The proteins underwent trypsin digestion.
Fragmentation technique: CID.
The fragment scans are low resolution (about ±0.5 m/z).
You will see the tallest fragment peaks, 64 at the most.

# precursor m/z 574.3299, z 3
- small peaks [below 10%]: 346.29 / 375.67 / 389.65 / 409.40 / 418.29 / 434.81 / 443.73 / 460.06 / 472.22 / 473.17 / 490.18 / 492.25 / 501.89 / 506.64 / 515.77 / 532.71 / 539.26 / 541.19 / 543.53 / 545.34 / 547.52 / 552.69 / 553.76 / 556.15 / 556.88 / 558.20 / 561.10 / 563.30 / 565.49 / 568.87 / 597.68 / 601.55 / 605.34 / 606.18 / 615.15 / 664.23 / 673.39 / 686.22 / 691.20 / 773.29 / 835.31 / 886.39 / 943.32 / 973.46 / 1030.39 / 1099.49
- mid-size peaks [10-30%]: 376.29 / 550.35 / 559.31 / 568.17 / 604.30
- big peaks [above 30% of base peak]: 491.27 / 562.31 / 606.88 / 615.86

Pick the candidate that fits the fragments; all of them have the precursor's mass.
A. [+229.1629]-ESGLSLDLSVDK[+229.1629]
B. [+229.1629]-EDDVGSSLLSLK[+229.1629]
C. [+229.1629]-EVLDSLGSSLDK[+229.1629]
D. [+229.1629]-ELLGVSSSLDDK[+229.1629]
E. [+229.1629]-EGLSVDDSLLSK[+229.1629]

C fits best. Looking at matched b and y ions, we get 4 for A, 1 for B, 13 for C, 5 for D and 3 for E.

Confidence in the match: secure, 99%
Fragment annotation:
- y(1), 376.29
- y(2), 491.27
- y(3), 604.30
- y(6)^2, 418.29
- b(6), 886.39
- b(6)^2, 443.73
- b(7)^2, 472.22
- b(8)^2, 515.77
- b(9)^2, 559.31
- b(10)^2, 615.86
- b(6)-18^2, 434.81
- b(9)-18, 1099.49
- b(9)-18^2, 550.35
- b(10)-18^2, 606.88
- b(11)^2 or y(4)-18, 673.39
- p-18^3, 568.17
- y(2) isotope, 492.25
- y(3) isotope, 605.34